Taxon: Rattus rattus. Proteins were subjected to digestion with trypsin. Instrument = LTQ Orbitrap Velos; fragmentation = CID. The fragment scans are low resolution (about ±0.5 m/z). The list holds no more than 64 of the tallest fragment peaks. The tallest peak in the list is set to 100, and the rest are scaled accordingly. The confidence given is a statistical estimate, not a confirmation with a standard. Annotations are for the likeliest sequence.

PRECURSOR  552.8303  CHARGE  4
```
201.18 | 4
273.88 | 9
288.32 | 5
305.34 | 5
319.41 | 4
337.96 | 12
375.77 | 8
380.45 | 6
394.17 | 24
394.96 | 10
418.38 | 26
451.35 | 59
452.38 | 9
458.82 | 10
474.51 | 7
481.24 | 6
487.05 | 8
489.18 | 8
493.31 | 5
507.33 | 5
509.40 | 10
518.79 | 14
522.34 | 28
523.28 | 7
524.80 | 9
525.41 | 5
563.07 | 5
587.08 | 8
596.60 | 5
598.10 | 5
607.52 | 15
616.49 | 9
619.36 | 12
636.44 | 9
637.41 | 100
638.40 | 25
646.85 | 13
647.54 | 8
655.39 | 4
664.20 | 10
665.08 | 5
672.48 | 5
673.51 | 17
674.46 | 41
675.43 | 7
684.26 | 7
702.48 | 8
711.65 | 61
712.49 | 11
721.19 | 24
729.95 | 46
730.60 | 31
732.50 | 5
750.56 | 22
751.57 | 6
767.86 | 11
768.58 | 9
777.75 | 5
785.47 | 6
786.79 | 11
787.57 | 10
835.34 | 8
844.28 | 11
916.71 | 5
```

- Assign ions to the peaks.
  y1 +K[iTRAQ8plex]: 451.35
y2 +A: 522.34
y3 +D: 637.41
y3++: 319.41
y4 +L: 750.56
y4++: 375.77
y8++: 596.60
y9++ +T: 646.85
y10++ +E: 711.65
y11++ +I: 767.86
b1 +[iTRAQ8plex]-I: 418.38
b2++ +Q: 273.88
b3 +Q: 674.46
b5 +IE: 916.71
b8++ +TTL: 616.49
b9++ +N: 673.51
b10++ +I: 729.95
b11++ +L: 786.79
b12++ +D: 844.28
y4-H2O: 732.50
y10-H2O++: 702.48
b8-H2O++: 607.52
b10-H2O++: 721.19
y1 13C: 452.38
y2 13C: 523.28
y3 13C: 638.40
b3 13C: 675.43
y4 13C: 751.57

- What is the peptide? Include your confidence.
  [iTRAQ8plex]-IQQIETTLNILDAK[iTRAQ8plex]
Certainty: secure

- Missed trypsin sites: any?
  No, none.

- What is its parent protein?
  WASH complex subunit 3 (Washc3, D3ZKX1, Rattus norvegicus), residues 59 to 72; the same sequence is also encoded elsewhere (other genes: 2).

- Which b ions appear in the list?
  b1, b2, b3, b5, b8, b9, b10, b11 and b12.

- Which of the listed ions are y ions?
  y1, y2, y3, y4, y8, y9, y10 and y11.